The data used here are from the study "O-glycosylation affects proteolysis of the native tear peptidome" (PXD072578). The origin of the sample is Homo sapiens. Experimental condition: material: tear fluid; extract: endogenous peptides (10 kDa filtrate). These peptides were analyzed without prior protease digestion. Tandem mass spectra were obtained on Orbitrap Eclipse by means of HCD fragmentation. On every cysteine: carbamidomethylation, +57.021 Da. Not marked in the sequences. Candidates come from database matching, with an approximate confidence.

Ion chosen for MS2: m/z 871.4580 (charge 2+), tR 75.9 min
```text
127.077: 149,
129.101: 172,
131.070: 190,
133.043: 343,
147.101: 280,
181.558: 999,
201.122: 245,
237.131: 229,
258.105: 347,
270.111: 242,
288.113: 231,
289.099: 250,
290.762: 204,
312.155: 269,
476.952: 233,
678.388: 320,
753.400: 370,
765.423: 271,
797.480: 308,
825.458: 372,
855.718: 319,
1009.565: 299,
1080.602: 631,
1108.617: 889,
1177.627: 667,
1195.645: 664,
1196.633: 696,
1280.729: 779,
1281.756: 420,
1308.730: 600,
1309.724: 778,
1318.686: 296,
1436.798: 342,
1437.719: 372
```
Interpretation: [-17.0265]-QLSLPRFPSVSLQEAS
Posterior probability: 99%
Elemental formula: C78H124N20O25 | Calculated mass: 1740.9046 Da | Precursor error: -1.8 ppm | Matched intensity: 43% | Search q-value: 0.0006 | Source protein: Proline-rich protein 4 (PRR4, Q16378) | Residues: 101-116 | Taxon: Homo sapiens | Stretches of unproven order: Q1-S3, L4-R6, P8-S9, E14-S16
Peaks accounted for: 312.155 b3; 678.388 b6; 825.458 b7; 1009.565 b9; 1108.617 b10; 1177.627 b11-H2O; 1195.645 b11; 1280.729 a12; 1308.730 b12; 1309.724 b12 isotope; 1436.798 b13